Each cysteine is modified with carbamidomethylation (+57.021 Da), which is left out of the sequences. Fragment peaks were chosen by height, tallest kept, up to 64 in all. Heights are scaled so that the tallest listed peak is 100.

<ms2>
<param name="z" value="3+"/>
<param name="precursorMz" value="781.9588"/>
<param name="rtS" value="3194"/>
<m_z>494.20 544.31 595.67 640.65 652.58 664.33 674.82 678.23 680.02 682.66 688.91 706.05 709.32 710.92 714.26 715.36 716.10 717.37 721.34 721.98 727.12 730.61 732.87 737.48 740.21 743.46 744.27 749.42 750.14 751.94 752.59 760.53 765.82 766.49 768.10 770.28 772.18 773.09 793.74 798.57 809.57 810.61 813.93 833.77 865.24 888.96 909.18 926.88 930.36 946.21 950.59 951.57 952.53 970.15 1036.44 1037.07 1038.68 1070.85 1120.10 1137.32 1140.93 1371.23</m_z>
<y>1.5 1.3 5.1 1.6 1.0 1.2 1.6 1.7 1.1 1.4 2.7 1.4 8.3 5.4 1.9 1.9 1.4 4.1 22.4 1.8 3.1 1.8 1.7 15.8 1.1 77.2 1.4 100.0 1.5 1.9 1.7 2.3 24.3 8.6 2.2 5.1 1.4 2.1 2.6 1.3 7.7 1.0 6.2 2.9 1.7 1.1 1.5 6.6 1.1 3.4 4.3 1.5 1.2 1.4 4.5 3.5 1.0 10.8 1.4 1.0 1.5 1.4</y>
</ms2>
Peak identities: b12^2 = 709.32, y18^3 = 721.34, y6 = 727.12, precursor-98^3 = 749.42, b13^2 = 765.82, b14^2 = 809.57, y7 = 813.93, y14^2 = 833.77, y15^2 = 926.88, b16^2 = 950.59, b18^2 = 1036.44, b19-98^2 = 1070.85
Peptide matches:
* (pyro)-QAPPDWSHMRDIISS(ph)DGDS(ph)S: 0.55
* (pyro)-QAPPDWSHMRDIISS(ph)DGDSS(ph): 0.15
* (pyro)-QAPPDWSHMRDIIS(ph)SDGDS(ph)S: 0.10
* (pyro)-QAPPDWS(ph)HMRDIISSDGDS(ph)S: 0.10
Too few site-determining ions to place the modification firmly.
Source protein: HIRA-interacting protein 3 (Hirip3, Q8BLH7)
Protein positions: 582-601
Species: Mus musculus
Precursor neutral mass: 2342.855 Da

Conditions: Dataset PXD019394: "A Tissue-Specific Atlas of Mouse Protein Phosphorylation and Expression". The sample was prepared from Mus musculus. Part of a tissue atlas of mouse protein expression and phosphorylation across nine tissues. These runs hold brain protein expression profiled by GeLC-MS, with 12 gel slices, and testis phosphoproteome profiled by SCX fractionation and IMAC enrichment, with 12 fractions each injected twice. Enzyme used for proteolysis: trypsin. Peptides were fragmented with CID and the spectra were recorded on LTQ Orbitrap. Expect fragment mass errors of up to 0.5 m/z.